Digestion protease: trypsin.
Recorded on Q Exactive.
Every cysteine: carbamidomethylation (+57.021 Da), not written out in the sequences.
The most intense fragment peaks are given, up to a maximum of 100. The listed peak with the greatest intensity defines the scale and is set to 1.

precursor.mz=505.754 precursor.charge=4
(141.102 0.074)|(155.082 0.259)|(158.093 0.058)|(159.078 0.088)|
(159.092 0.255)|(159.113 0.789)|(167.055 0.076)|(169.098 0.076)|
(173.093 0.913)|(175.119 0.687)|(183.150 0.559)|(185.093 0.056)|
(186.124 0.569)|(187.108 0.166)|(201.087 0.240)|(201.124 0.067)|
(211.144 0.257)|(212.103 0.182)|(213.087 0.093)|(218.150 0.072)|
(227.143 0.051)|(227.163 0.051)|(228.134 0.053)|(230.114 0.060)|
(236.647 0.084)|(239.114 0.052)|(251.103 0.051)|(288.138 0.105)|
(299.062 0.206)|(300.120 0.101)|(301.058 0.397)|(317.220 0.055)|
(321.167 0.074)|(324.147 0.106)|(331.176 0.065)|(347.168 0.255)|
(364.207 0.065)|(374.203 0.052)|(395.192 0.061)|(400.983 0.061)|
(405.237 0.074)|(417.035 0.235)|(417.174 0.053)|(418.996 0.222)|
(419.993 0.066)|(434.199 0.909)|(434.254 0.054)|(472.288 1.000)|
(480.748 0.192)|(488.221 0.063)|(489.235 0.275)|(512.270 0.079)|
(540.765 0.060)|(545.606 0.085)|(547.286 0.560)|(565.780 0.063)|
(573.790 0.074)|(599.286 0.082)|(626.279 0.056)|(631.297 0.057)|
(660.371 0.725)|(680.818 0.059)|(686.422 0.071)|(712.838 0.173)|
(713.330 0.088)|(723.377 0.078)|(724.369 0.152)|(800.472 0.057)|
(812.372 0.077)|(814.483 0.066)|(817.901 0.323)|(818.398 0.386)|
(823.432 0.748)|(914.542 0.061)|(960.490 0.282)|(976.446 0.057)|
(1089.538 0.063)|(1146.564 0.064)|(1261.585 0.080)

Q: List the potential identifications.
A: {"AEGKPLYDWHYLISGDR": "99%"}

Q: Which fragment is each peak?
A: 175.119: y1, 347.168: y3, 434.199: y4, 547.286: y5, 660.371: y6, 823.432: y7, 960.490: y8, 480.748: y8++, 1146.564: y9, 573.790: y9++, 1261.585: y10, 631.297: y10++, 712.838: y11++, 817.901: y13++, 545.606: y13+++, 201.087: b2, 599.286: b10++, 680.818: b11++, 158.093: y1-NH3, 417.174: y4-NH3, 185.093: b4-NH3++, 173.093: a2, 230.114: a3, 183.150: PL-CO internal, 186.124: GK internal, 201.124: IS internal, 211.144: PL internal, 324.147: WH internal, 489.235: PLYD internal, 812.372: PLYDWH internal, 159.092: Imm-W, 818.398: y13++ iso1

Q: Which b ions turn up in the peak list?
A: b2, b10 and b11.

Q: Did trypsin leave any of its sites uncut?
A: The peptide contains none.

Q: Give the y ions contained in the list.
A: y1, y3, y4, y5, y6, y7, y8, y9, y10, y11 and y13.